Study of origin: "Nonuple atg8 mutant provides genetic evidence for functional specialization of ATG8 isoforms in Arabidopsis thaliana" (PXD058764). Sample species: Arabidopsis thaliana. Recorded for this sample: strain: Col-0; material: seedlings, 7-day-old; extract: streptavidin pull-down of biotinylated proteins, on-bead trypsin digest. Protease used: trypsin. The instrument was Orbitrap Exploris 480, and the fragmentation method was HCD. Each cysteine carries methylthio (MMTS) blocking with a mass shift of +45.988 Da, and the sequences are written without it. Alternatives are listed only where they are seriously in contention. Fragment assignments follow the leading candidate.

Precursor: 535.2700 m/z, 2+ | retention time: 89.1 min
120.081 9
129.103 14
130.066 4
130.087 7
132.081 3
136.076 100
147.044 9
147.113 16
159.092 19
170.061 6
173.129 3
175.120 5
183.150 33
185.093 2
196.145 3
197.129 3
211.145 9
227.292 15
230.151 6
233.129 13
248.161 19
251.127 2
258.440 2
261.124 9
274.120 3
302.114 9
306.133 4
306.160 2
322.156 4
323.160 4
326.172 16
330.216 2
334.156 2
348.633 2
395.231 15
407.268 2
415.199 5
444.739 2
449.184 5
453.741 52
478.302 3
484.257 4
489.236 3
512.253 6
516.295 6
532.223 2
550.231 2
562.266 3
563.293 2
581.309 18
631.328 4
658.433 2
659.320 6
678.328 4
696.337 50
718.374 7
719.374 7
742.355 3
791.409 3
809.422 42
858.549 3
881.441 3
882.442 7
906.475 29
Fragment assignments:
147.113  y1
248.161  y2
395.231  y3
581.309  y4
696.337  y5
809.422  y6
906.475  y7
453.741  y7 2+
261.124  b2
489.236  b4
129.103  y1-H2O
130.087  y1-NH3
230.151  y2-H2O
678.328  y5-H2O
791.409  y6-H2O
444.739  y7-H2O 2+
233.129  a2
183.150  internal PI-CO
211.145  internal PI
274.120  internal DW-CO
302.114  internal DW
306.160  internal WF-CO
326.172  internal PID
334.156  internal WF
415.199  internal IDW
449.184  internal DWF
512.253  internal PIDW
550.231  internal DWFT
562.266  internal IDWF
659.320  internal PIDWF
120.081  F immonium
136.076  Y immonium
159.092  W immonium
Top hit: YPIDWFTK (confidence 99%)
Modifications: none
Formula: C54H72N10O13
Precursor mass error: -2.4 ppm
Cleavages seen: 7 of 7
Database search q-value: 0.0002
Stretches of unproven order: none